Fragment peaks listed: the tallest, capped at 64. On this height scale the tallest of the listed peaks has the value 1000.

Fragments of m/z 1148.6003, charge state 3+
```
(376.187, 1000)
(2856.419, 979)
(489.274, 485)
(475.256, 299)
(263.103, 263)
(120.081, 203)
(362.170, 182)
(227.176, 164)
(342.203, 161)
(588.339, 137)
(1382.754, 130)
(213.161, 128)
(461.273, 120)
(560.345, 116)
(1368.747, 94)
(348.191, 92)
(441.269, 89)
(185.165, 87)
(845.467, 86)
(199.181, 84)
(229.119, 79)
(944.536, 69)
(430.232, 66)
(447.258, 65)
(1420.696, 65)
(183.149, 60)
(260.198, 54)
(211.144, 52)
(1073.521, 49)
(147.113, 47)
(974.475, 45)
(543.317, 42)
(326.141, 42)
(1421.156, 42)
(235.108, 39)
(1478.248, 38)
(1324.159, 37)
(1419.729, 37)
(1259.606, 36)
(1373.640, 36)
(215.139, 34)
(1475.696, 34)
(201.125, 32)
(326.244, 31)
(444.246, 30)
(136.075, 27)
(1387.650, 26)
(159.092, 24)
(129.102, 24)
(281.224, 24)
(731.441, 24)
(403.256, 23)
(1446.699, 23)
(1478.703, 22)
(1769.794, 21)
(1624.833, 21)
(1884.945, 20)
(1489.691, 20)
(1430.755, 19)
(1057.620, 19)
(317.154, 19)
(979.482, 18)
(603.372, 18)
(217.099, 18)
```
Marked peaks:
- 147.113: y1
- 260.198: y2
- 403.256: y3
- 603.372: y5
- 731.441: y6
- 845.467: y7
- 944.536: y8
- 1057.620: y9
- 1382.754: y12
- 2856.419: y24
- 1478.248: y25^2
- 263.103: b2
- 376.187: b3
- 489.274: b4
- 588.339: b5
- 129.102: y1-18
- 1419.729: y24-18^2
- 235.108: a2
- 348.191: a3
- 461.273: a4
- 560.345: a5
- 183.149: int. PI-28
- 185.165: int. LV-28
- 199.181: int. IL-28
- 201.125: int. LS
- 211.144: int. PI
- 213.161: int. LV
- 215.139: int. IT
- 227.176: int. IL
- 229.119: int. DI
- 326.244: int. ILV
- 342.203: int. DIL
- 441.269: int. DILV
- 120.081: imm F
- 159.092: imm W
Candidate sequences: {"FDILVPITEFDRDVWNTPNNIVNQLSE[Methyl]LK": 0.40}

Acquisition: Derived from Bacillus subtilis subsp. subtilis str. 168. The sample: strain: 168. Enzyme used for proteolysis: trypsin. Acquisition was done on Q Exactive.